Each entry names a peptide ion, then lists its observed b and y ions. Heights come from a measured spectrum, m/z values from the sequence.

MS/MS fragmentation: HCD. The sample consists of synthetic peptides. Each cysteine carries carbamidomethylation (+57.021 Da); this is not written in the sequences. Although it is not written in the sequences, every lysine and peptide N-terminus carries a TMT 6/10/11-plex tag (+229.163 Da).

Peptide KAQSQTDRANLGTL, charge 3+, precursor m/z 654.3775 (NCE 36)
132.102, 42 <y1>;
233.150, 50 <y2>;
290.171, 5 <y3>;
294.218, 32 <b1^2>;
329.736, 28 <b2^2>;
393.766, 71 <b3^2>;
403.255, 2 <y4>;
437.282, 35 <b4^2>;
501.311, 36 <b5^2>;
551.835, 21 <b6^2>;
587.428, 10 <b1>;
609.348, 100 <b7^2>;
658.465, 3 <b2>;
687.399, 7 <b8^2>;
722.917, 5 <b9^2>;
744.436, 49 <y7>;
779.939, 31 <b10^2>;
836.481, 18 <b11^2>;
859.463, 7 <y8>;
864.992, 43 <b12^2>;
915.515, 14 <b13^2>;
960.511, 15 <y9>;
1088.569, 9 <y10>;
1175.601, 21 <y11>;
1217.689, 3 <b7>;
1303.660, 5 <y12>;
1374.697, 11 <y13>

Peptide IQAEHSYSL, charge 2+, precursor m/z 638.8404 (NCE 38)
110.071, 60 <Imm-H>;
132.102, 2 <y1>;
219.134, 13 <y2>;
343.254, 9 <b1>;
404.729, 89 <b5^2>;
448.245, 66 <b6^2>;
471.313, 15 <b2>;
529.777, 5 <b7^2>;
542.350, 23 <b3>;
573.293, 8 <b8^2>;
606.288, 2 <y5>;
671.393, 100 <b4>;
808.451, 9 <b5>;
895.484, 4 <b6>

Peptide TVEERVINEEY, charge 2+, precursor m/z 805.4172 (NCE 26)
182.081, 3 <y1>;
331.218, 12 <b1>;
422.740, 8 <b5^2>;
430.286, 4 <b2>;
528.816, 10 <b7^2>;
559.329, 30 <b3>;
585.838, 9 <b8^2>;
650.359, 42 <b9^2>;
688.371, 13 <b4>;
714.880, 100 <b10^2>;
844.473, 4 <b5>;
922.463, 17 <y7>;
1051.505, 36 <y8>;
1056.625, 6 <b7>;
1170.668, 4 <b8>;
1180.548, 11 <y9>;
1279.616, 21 <y10>;
1299.711, 4 <b9>

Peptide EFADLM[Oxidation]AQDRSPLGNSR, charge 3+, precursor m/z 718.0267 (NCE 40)
175.119, 34 <y1>;
262.151, 7 <y2>;
322.180, 3 <y6^2>;
359.213, 31 <b1>;
376.194, 3 <y3>;
433.215, 14 <y4>;
443.746, 30 <y8^2>;
501.260, 3 <y9^2>;
506.281, 15 <b2>;
546.299, 6 <y5>;
565.289, 4 <y10^2>;
577.318, 17 <b3>;
600.808, 10 <y11^2>;
643.352, 37 <y6>;
674.325, 6 <y12^2>;
692.345, 100 <b4>;
730.384, 28 <y7>;
805.429, 30 <b5>;
886.485, 3 <y8>;
952.465, 3 <b6>;
1001.512, 1 <y9>;
1023.502, 2 <b7>

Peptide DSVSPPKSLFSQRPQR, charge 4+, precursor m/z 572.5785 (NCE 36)
175.119, 64 <y1>;
278.669, 4 <y4^2>;
342.699, 7 <y5^2>;
345.197, 25 <b1>;
400.230, 43 <y3>;
432.229, 29 <b2>;
459.749, 4 <y7^2>;
516.291, 4 <y8^2>;
524.977, 7 <y11^3>;
531.298, 50 <b3>;
556.331, 11 <y4>;
557.328, 57 <y12^3>;
559.807, 11 <y9^2>;
585.350, 21 <b7^2>;
586.339, 25 <y13^3>;
618.330, 100 <b4>;
628.866, 36 <b8^2>;
630.028, 25 <b13^3>;
648.372, 68 <y15^3>;
685.408, 39 <b9^2>;
705.065, 68 <b15^3>;
715.382, 4 <b5>;
758.942, 18 <b10^2>;
771.422, 7 <y6>;
786.962, 18 <y11^2>;
802.458, 7 <b11^2>;
835.489, 21 <y12^2>;
866.488, 7 <b12^2>;
879.005, 18 <y13^2>

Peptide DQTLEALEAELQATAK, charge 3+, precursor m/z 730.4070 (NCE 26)
374.232, 3 <y5^2>;
376.276, 69 <y1>;
430.774, 3 <y6^2>;
447.313, 60 <y2>;
548.361, 100 <y3>;
619.398, 80 <y4>;
687.387, 9 <b4>;
747.456, 60 <y5>;
816.430, 20 <b5>;
860.540, 20 <y6>;
887.467, 40 <b6>;
989.583, 9 <y7>;
1000.551, 43 <b7>;
1060.620, 6 <y8>;
1129.594, 34 <b8>;
1200.631, 17 <b9>;
1329.674, 31 <b10>;
1442.758, 14 <b11>

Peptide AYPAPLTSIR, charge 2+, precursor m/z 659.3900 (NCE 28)
175.119, 39 <y1>;
288.203, 3 <y2>;
301.207, 75 <b1>;
375.235, 2 <y3>;
464.271, 100 <b2>;
476.283, 2 <y4>;
509.290, 2 <y9^2>;
561.323, 3 <b3>;
632.361, 35 <b4>;
686.420, 14 <y6>;
757.457, 5 <y7>;
842.497, 9 <b6>;
854.509, 79 <y8>;
943.545, 7 <b7>;
1017.573, 30 <y9>;
1030.577, 6 <b8>;
1143.661, 9 <b9>

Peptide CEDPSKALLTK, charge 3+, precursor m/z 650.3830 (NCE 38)
376.276, 20 <y1>;
390.201, 6 <b1>;
477.323, 14 <y2>;
519.243, 9 <b2>;
566.397, 4 <y6^2>;
588.310, 9 <b6^2>;
590.407, 11 <y3>;
609.913, 3 <y7^2>;
623.829, 12 <b7^2>;
634.270, 76 <b3>;
658.439, 100 <y8^2>;
680.371, 11 <b8^2>;
703.492, 7 <y4>;
715.953, 3 <y9^2>;
736.913, 7 <b9^2>;
774.529, 8 <y5>;
780.474, 4 <y10^2>;
787.437, 3 <b10^2>

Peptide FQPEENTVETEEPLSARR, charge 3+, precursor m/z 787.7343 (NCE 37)
175.119, 42 <y1>;
201.632, 1 <y3^2>;
245.148, 4 <y4^2>;
331.220, 3 <y2>;
350.217, 74 <y6^2>;
377.239, 34 <b1>;
402.257, 2 <y3>;
414.738, 19 <y7^2>;
479.259, 4 <y8^2>;
489.289, 6 <y4>;
505.297, 100 <b2>;
529.783, 37 <y9^2>;
594.304, 8 <y10^2>;
602.373, 4 <y5>;
643.839, 6 <y11^2>;
694.362, 4 <y12^2>;
699.426, 33 <y6>;
731.393, 35 <b4>;
751.384, 10 <y13^2>;
815.905, 8 <y14^2>;
828.469, 8 <y7>;
860.435, 36 <b5>;
928.953, 26 <y16^2>;
957.511, 5 <y8>;
974.478, 22 <b6>;
992.982, 4 <y17^2>;
1058.559, 13 <y9>;
1075.526, 23 <b7>;
1094.042, 11 <b17^2>;
1174.594, 6 <b8>;
1187.601, 8 <y10>;
1286.670, 4 <y11>;
1303.637, 6 <b9>;
1662.770, 2 <b12>

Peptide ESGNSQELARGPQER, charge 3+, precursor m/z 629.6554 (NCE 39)
175.119, 100 <y1>;
304.162, 8 <y2>;
359.213, 27 <b1>;
371.701, 4 <y6^2>;
407.220, 4 <y7^2>;
446.245, 12 <b2>;
463.762, 58 <y8^2>;
503.266, 19 <b3>;
528.283, 4 <y9^2>;
529.273, 15 <y4>;
586.294, 65 <y5>;
592.313, 4 <y10^2>;
617.309, 58 <b4>;
635.829, 8 <y11^2>;
651.336, 23 <b10^2>;
679.847, 12 <b11^2>;
704.341, 23 <b5>;
721.361, 12 <y13^2>;
764.877, 38 <y14^2>;
792.402, 15 <b13^2>;
832.400, 15 <b6>;
856.924, 42 <b14^2>;
961.442, 23 <b7>

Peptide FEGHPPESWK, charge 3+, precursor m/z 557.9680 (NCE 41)
350.684, 12 <b4^2>;
376.276, 64 <y1>;
377.239, 20 <b1>;
399.211, 2 <b5^2>;
438.245, 16 <y5^2>;
486.771, 23 <y6^2>;
506.281, 55 <b2>;
512.258, 1 <b7^2>;
555.301, 2 <y7^2>;
562.355, 28 <y2>;
563.303, 100 <b3>;
649.387, 70 <y3>;
700.362, 38 <b4>;
778.430, 35 <y4>;
875.482, 45 <y5>;
972.535, 8 <y6>

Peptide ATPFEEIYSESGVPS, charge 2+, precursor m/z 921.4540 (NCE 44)
203.103, 96 <y2>;
301.207, 29 <b1>;
402.255, 68 <b2>;
499.308, 2 <b3>;
646.376, 31 <b4>;
775.419, 48 <b5>;
904.461, 100 <b6>;
1017.545, 20 <b7>;
1180.609, 3 <b8>;
1267.641, 1 <b9>